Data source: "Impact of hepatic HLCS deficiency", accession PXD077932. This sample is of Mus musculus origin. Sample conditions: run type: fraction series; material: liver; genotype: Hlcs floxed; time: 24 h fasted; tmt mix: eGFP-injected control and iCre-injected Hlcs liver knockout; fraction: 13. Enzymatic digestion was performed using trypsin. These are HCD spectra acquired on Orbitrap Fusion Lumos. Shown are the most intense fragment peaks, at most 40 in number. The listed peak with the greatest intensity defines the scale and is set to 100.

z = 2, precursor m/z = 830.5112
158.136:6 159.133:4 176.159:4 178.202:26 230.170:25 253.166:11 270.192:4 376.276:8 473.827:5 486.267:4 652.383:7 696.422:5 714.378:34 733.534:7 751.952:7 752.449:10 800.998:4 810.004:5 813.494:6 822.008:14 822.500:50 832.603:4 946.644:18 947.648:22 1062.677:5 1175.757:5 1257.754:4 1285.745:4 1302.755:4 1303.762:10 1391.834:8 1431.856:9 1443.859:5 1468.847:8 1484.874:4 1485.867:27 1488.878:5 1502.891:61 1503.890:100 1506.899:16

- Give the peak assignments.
  y_1 +K[+229.1629] = 376.276, y_2 +K[+229.1629] = 733.534, y_3 +V = 832.603, y_4 +N = 946.644, b_2 +LR = 270.192, b_4 +SE = 486.267, b_6 +ID = 714.378, b_2-NH3 = 253.166, whole tag = 230.170, y_4 M+1 = 947.648

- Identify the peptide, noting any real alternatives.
  1. LRSEIDNVK[+229.1629]K[+229.1629]: 99%

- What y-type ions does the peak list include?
  y1, y2, y3 and y4.

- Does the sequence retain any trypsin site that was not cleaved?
  2 left uncut: after R2 and K9.